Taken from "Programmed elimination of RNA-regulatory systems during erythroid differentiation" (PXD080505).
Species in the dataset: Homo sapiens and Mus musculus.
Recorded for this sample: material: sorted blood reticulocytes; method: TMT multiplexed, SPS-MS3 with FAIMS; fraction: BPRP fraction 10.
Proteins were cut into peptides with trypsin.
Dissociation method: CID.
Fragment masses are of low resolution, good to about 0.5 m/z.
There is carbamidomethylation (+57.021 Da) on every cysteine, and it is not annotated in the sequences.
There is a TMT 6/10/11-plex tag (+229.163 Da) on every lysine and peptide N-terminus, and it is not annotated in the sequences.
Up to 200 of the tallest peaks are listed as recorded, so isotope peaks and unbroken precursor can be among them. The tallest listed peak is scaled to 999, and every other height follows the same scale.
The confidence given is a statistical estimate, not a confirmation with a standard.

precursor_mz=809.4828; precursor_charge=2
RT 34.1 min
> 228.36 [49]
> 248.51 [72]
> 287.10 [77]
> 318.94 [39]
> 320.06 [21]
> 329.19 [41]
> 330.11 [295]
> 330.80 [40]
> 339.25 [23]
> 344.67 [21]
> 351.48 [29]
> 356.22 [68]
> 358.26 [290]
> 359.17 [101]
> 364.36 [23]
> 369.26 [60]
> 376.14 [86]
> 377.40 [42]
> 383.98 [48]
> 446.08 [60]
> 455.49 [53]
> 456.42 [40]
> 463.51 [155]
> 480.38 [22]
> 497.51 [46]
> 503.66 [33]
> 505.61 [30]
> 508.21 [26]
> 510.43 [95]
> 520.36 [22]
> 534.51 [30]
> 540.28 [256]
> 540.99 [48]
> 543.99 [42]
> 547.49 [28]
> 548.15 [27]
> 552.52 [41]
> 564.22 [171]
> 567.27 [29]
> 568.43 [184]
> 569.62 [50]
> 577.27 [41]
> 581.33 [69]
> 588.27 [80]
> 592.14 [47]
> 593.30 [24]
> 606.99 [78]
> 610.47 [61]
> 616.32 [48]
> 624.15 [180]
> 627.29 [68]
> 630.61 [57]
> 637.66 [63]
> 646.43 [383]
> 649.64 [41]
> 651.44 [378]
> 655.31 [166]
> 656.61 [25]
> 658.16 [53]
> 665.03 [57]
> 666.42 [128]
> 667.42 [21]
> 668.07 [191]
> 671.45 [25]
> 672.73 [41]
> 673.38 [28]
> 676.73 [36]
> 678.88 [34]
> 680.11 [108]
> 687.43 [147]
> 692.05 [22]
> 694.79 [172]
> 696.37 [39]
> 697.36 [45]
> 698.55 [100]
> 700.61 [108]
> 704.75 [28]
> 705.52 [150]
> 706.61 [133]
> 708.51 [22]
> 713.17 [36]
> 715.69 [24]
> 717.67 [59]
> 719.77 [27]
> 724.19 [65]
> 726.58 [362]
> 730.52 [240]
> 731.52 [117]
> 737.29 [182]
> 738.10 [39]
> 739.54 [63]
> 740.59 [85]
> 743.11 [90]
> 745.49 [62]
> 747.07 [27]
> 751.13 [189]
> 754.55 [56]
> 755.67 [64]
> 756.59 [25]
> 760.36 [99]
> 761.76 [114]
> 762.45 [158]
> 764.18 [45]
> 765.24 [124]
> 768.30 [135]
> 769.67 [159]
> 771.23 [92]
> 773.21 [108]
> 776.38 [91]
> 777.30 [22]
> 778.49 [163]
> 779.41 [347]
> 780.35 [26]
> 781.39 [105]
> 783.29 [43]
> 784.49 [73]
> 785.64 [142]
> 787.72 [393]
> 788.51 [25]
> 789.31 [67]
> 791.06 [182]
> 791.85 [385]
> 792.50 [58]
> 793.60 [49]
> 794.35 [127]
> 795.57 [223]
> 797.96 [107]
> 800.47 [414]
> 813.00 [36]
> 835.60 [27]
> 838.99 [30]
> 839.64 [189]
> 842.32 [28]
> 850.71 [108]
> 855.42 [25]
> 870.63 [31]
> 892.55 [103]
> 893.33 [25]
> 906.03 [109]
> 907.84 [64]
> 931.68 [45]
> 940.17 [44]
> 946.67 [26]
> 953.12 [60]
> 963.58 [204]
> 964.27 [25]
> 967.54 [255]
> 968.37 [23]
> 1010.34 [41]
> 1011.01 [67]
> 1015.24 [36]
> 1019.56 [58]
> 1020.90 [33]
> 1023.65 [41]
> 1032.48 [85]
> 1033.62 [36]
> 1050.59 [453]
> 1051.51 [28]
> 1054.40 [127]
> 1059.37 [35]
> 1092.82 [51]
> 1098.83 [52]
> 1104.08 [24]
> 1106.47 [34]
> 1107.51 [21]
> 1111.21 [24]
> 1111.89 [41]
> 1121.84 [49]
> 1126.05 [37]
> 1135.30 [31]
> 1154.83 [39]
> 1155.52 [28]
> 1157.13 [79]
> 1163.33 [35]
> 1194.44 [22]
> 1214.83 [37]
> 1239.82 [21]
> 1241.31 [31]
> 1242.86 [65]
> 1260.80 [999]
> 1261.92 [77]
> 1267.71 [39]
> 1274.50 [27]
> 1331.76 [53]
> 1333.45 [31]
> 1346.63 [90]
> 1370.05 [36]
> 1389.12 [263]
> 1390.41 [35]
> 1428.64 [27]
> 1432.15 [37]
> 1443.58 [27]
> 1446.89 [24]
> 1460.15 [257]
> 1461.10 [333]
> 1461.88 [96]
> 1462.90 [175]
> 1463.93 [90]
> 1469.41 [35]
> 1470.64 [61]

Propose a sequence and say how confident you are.
1) GAPISAIQSTSK [0.99]

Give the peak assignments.
b2 358.26; b2+i 359.17; b4 568.43; b4+i 569.62; y4 651.44; b5 655.31; y11^2 666.42; b6-18 708.51; b6 726.58; y5-17 762.45; y5 779.41; y5+i 780.35; prec-18^2 800.47; b7 839.64; y6 892.55; y7 963.58; b8 967.54; b8+i 968.37; y8 1050.59; y8+i 1051.51; y10 1260.80; y10+i 1261.92

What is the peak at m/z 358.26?
The ion observed at m/z 358.26 is b2. It represents the first 2 residues (GA), charge 1+.

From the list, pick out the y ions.
y4, y5, y6, y7, y8, y10 and y11.

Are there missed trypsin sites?
No missed cleavages.

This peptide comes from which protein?
WD repeat-containing protein 90 (Wdr90, Q6ZPG2, Mus musculus), residues 1694 to 1705.